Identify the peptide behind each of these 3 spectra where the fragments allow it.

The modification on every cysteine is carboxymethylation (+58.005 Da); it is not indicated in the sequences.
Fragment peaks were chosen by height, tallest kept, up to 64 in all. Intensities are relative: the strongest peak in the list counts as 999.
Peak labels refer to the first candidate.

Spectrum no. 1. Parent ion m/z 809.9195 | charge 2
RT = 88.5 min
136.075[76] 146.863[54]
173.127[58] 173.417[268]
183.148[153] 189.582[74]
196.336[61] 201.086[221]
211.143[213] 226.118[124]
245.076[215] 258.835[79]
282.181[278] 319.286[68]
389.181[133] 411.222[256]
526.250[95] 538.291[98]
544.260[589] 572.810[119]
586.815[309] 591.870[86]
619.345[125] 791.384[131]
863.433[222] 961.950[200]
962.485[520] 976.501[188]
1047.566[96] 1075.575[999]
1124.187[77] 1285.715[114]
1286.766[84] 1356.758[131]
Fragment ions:
544.260  y5
619.345  b6
863.433  b8 +ED
962.485  b9 +V
1075.575  b10 +L
538.291  b10^2
586.815  b11^2 +P
1285.715  b12 +L
1356.758  b13 +A
245.076  y2-H2O
526.250  y5-H2O
183.148  int(LP-CO)
201.086  int(AE)
211.143  int(LP)
282.181  int(PLA)
411.222  int(PLAE)
Putative peptide: VPTAHLEDVLPLAED
ID confidence: very high, 99%
Close rivals: none
Specificity: one end was not made by the enzyme

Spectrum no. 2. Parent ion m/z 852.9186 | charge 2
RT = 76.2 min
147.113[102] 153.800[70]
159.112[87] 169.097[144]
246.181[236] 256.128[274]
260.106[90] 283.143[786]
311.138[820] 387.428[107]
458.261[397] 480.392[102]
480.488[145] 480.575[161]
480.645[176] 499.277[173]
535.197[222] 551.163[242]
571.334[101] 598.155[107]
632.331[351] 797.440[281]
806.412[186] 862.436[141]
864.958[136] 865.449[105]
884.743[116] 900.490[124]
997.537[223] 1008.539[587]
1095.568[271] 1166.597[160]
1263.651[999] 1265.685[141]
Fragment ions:
147.113  y1 +K
246.181  y2 +V
458.261  y4 +PD
797.440  y7 +PEL
1008.539  y9 +PN
1095.568  y10 +S
1166.597  y11 +A
1263.651  y12 +P
632.331  y12^2
311.138  b2 +YF
283.143  a2
169.097  int(PA)
256.128  int(PAS)
Putative peptide: YFMPASPNPELPDVK
ID confidence: very high, 99%
Close rivals: none
Specificity: one end was not made by the enzyme

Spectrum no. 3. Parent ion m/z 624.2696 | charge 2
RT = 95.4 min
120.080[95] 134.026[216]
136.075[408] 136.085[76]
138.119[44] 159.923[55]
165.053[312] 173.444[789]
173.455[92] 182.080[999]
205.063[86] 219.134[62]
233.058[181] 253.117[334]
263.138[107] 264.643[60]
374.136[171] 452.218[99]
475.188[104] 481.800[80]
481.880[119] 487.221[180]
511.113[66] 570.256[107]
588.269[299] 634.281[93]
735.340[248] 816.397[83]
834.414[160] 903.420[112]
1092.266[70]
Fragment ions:
182.080  y1 +Y
253.117  y2 +A
475.188  b4
588.269  b5 +I
735.340  b6 +F
834.414  b7 +V
570.256  b5-H2O
816.397  b7-H2O
205.063  int(CA-CO)
233.058  int(CA)
374.136  int(PM(ox)E)
487.221  int(PM(ox)EI)
120.080  imm. F
136.075  imm. Y
Putative peptide: TPM(ox)EIFVCAY
ID confidence: moderate, 75%
Close rivals: TP(ox)MEIFVCAY, very low, 20%
Too few site-determining ions to place the modification firmly.

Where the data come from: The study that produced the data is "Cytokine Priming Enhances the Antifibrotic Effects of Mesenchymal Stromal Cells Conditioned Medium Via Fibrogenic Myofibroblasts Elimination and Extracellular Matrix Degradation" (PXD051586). The biological source of the sample is Homo sapiens. The study tests whether conditioned medium from human adipose-derived mesenchymal stromal cells promotes fibrosis resolution in vitro, and whether cytokine priming of the cells enhances this effect. The secreted proteome of resting and cytokine-primed stromal cell conditioned medium from four donors was profiled by label-free LC-MS/MS. Proteins were subjected to digestion with trypsin. Instrument of acquisition: Orbitrap Fusion.